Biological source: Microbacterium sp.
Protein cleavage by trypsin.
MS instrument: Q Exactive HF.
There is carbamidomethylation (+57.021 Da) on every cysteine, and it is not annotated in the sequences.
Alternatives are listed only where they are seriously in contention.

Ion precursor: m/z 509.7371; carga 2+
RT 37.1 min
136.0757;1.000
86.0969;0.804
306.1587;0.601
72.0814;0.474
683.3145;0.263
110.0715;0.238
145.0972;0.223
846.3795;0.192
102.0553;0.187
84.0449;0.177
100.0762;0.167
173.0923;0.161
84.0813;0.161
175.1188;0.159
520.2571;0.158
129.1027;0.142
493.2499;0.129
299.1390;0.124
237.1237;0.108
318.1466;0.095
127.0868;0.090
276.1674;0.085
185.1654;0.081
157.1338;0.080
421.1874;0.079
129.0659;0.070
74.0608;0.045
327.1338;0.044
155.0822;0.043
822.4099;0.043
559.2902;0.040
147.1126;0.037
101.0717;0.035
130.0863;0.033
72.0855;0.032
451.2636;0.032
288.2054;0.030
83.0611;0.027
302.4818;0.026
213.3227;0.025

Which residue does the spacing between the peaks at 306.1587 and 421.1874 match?
The gap is 115.0287, which matches aspartate (D), residue mass 115.0269.

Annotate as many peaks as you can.
imm. V 72.0814 | imm. T 74.0608 | imm. Y 136.0757 | a2 145.0972 | b2-H2O 155.0822 | b2 173.0923 | y1 175.1188 | YY-CO internal 299.1390 | y2 306.1587 | b3-H2O 318.1466 | YY internal 327.1338 | y3 421.1874 | y4 520.2571 | y5 683.3145 | y6 846.3795

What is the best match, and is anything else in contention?
#1 ATYYVDMR [almost certain]

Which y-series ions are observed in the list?
y1, y2, y3, y4, y5 and y6.

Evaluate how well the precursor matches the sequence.
Calculation gives m/z 509.7368, hence an error of +0.7 ppm.

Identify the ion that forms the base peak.
What appears at m/z 136.0757 is imm. Y, namely the immonium ion of tyrosine.